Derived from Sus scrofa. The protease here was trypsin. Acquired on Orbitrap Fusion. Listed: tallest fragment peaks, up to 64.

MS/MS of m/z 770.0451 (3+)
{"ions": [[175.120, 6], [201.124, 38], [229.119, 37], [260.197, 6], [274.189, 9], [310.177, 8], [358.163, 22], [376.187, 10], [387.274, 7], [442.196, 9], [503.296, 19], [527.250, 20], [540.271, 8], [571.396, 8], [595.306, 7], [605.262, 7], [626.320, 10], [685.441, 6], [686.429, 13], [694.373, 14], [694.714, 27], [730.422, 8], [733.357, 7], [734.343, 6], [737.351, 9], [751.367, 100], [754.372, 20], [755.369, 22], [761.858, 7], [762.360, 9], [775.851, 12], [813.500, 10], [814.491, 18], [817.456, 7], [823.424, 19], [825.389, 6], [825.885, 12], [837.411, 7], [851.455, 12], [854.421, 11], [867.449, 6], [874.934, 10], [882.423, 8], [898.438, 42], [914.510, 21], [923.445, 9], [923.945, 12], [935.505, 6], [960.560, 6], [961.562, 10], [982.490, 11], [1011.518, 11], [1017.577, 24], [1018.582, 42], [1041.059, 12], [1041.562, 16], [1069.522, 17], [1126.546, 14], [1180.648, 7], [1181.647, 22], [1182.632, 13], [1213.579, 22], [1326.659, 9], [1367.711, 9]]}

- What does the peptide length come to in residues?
  The peptide has 20 residues.

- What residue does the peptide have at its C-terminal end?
  K, lysine.

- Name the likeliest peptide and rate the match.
  VEPTVNDVQLSDLFPNTEYK - highly likely, 90%

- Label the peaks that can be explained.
  y6 = 751.37, y7 = 898.44, a2 = 201.12, b2 = 229.12, y10 = 1213.58, b7 = 755.37, int. PTVND = 527.25, y9 = 1126.55, y8 = 1011.52, b9 = 982.49, b8 = 854.42, int. PTVNDV = 626.32, y6++ = 376.19, int. PNTE = 442.20, b7-H2O = 737.35, y11 = 1326.66, y2 = 310.18, y4 = 540.27, y6-H2O = 733.36, int. PNTEY = 605.26, b8-NH3 = 837.41, y6-NH3 = 734.34

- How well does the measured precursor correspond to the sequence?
  A theoretical m/z of 770.0496 puts the error at -5.9 ppm.

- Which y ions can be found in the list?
  y2, y4, y6, y7, y8, y9, y10 and y11.

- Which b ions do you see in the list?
  b2, b7, b8 and b9.